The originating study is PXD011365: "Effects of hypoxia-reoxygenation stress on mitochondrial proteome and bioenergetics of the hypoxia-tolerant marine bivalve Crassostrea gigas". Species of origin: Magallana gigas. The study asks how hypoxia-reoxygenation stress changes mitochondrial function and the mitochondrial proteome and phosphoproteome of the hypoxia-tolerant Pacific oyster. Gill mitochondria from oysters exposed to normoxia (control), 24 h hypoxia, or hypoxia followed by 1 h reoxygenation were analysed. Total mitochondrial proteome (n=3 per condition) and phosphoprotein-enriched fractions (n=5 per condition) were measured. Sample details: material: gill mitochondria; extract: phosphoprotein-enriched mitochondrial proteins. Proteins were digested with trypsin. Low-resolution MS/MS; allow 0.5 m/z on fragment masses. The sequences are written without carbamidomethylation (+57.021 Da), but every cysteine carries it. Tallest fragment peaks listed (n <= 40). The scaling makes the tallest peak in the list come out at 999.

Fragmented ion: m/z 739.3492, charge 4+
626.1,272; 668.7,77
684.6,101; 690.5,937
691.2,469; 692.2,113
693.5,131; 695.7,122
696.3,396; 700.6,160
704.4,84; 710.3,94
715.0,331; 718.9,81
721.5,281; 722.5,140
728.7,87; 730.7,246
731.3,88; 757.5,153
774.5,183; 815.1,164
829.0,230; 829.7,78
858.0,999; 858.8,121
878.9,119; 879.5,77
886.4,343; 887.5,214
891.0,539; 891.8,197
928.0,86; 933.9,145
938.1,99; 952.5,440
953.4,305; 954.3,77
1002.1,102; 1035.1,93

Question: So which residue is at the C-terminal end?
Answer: The residue is arginine (R).

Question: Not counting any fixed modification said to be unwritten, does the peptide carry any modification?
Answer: None to report.

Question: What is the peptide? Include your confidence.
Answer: VGQVSYHDPSKQDQGFTKPYSEETAR
How sure: 90%

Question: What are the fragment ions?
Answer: 690.5 = y18+++; 693.5 = y12++; 721.5 = b13++; 757.5 = y13++; 815.1 = y14++; 858.0 = y22+++; 886.4 = b8+; 891.0 = y23+++; 938.1 = b17++; 952.5 = y8+; 953.4 = y8+ iso1; 1002.1 = b18++; 1035.1 = y18++